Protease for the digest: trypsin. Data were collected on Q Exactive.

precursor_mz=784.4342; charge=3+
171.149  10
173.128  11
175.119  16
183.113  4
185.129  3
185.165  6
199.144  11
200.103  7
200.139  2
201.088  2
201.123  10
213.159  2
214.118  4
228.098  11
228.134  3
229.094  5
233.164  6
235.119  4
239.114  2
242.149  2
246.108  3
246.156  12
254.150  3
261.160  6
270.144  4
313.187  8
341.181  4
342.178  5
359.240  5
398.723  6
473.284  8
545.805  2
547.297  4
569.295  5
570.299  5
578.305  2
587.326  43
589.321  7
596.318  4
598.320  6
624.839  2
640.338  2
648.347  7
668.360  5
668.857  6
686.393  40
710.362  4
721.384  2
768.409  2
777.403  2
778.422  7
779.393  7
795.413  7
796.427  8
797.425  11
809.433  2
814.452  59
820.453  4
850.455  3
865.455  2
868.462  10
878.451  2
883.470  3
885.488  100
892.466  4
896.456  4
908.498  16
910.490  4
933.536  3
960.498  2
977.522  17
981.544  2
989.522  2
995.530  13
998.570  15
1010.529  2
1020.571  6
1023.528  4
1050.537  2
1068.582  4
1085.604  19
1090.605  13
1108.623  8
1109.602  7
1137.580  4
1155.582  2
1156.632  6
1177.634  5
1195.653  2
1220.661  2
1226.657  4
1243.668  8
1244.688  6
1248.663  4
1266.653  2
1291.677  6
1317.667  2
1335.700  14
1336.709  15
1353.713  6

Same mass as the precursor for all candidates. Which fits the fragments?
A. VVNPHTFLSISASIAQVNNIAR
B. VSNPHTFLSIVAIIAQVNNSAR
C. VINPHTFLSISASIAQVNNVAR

Option A: VVNPHTFLSISASIAQVNNIAR.

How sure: high, 99%
What each peak is: 171.149: a2, 173.128: internal-LS-CO, 175.119: y1, 183.113: internal-LS-H2O, 185.129: internal-IA, 199.144: b2, 200.103: internal-AQ, 200.139: internal-QV-CO, 201.123: internal-LS, 214.118: internal-VN, 228.098: internal-SAS-H2O, 228.134: internal-QV, 229.094: internal-NN, 233.164: internal-FL-CO, 235.119: internal-PH, 239.114: internal-HT, 246.108: internal-SAS, 246.156: y2, 261.160: internal-FL, 313.187: b3, 342.178: internal-QVN, 359.240: y3, 473.284: y4, 545.805: b10-H2O 2+, 547.297: b5, 570.299: y5-NH3, 587.326: y5, 589.321: b11-H2O 2+, 596.318: internal-PHTFL, 624.839: b12-H2O 2+, 648.347: b6, 668.360: b13-H2O 2+, 668.857: b13-H2O 2+ isotope, 686.393: y6, 777.403: b7-H2O, 778.422: parent-H2O 3+, 795.413: b7, 797.425: y7-NH3, 814.452: y7, 868.462: y8-NH3, 885.488: y8, 908.498: b8, 977.522: b9-H2O, 981.544: y9-NH3, 995.530: b9, 998.570: y9, 1068.582: y10-NH3, 1085.604: y10, 1090.605: b10-H2O, 1108.623: b10, 1156.632: y11, 1177.634: b11-H2O, 1195.653: b11, 1226.657: y12-NH3, 1243.668: y12, 1248.663: b12-H2O, 1335.700: b13-H2O, 1336.709: b13-H2O isotope, 1353.713: b13